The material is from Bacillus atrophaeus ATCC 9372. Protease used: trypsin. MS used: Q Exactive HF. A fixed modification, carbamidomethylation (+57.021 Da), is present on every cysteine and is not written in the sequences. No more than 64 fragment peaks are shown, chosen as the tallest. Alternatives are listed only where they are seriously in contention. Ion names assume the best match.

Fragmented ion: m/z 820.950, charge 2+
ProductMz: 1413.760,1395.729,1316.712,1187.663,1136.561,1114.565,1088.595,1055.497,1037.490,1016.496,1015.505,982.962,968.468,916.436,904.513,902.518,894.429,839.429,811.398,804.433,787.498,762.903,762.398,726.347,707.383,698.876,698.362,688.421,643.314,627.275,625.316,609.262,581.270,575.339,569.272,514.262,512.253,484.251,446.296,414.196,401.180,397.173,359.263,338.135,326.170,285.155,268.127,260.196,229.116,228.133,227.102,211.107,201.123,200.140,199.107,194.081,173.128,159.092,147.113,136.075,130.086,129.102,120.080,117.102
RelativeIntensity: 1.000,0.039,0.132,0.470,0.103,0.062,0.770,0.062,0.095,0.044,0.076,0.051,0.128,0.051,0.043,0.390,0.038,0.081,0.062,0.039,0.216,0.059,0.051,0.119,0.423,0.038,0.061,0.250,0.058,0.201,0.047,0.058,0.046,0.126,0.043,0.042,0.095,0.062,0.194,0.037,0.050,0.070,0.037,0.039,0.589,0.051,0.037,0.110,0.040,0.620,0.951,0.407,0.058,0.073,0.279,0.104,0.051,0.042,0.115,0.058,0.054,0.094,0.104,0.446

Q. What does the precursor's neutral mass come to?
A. 1639.885 Da, the result of (m/z minus 1.00728) times 2.

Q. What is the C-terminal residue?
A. K, lysine.

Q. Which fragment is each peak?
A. 129.102 = y1-18; 130.086 = y1-17; 147.113 = y1; 159.092 = imm. W; 199.107 = PE-28 internal; 200.140 = a2; 201.123 = EV-28 internal; 211.107 = b2-17; 227.102 = PE internal; 228.133 = b2; 229.116 = EV internal; 260.196 = y2; 326.170 = PEV internal; 359.263 = y3; 401.180 = VWD internal; 446.296 = y4; 514.262 = WDVL internal; 575.339 = y5; 627.275 = PEVWD internal; 688.421 = y6; 698.876 = y12-17^2+; 707.383 = y12^2+; 726.347 = PEVWDV internal; 762.903 = y13-17^2+; 902.518 = y8; 1088.595 = y9; 1187.663 = y10; 1316.712 = y11; 1413.760 = y12

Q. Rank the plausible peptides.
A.
#1 VQPEVWDVLESVIK [near certain, 99%]

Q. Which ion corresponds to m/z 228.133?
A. The ion b2 gives the peak at m/z 228.133; it corresponds to the first 2 residues (VQ), charge 1+.

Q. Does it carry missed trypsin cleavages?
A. Count: 0.

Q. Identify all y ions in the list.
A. y1, y2, y3, y4, y5, y6, y8, y9, y10, y11 and y12.

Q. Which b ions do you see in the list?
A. b2.